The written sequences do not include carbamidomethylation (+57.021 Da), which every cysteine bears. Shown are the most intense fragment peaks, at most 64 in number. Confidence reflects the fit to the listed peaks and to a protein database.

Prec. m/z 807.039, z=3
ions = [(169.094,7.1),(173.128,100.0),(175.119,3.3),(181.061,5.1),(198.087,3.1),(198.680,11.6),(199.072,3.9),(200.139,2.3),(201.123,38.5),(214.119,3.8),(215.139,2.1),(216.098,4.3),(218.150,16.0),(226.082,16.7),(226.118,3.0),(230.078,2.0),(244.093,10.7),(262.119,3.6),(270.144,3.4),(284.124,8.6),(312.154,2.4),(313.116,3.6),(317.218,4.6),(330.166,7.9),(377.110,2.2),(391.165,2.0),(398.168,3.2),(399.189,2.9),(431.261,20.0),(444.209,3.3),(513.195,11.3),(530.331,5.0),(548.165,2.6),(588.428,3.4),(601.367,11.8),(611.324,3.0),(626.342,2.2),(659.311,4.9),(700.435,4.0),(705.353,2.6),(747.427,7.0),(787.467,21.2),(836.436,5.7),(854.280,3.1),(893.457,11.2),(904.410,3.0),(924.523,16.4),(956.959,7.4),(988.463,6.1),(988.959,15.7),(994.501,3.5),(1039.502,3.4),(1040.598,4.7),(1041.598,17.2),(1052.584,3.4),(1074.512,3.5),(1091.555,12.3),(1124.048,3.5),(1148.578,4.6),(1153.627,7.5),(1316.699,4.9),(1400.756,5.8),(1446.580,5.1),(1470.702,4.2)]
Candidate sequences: {"SIENPADNDM[+15.9949]YTQHSVAVNVAK": "90%"}
Mods: oxidation on M10
Monoisotopic mass: 2418.1122 Da
Backbone bonds with an ion: 15 of 21
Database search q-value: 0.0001
Source protein: WD-repeat protein, putative (A0A3Q0KHR2)
Location: 43-64
Species: Schistosoma mansoni
Observed mass: 2418.095 Da
Order taken from the database: S1-I2, P5-A6, D7-M10, A21-K22
What each peak is: 173.128: a2; 201.123: b2; 787.467: y8; 431.261: y4; 226.082: internal-EN-H2O; 924.523: y9; 218.150: y2; 601.367: y6; 513.195: internal-PADND; 244.093: internal-EN; 284.124: internal-PAD; 330.166: b3; 1153.627: y11; 988.463: y18 2+; 530.331: y5; 1316.699: y12; 317.218: y3; 216.098: internal-EN-CO; 700.435: y7; 214.119: internal-VN; 1052.584: y10; 444.209: b4; 398.168: internal-NPAD; 904.410: y16 2+; 312.154: b3-H2O; 200.139: y2-H2O; 377.110: internal-NDM[+15.9949]; 230.078: internal-DN

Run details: The sample was taken from Schistosoma mansoni. Digestion enzyme: trypsin.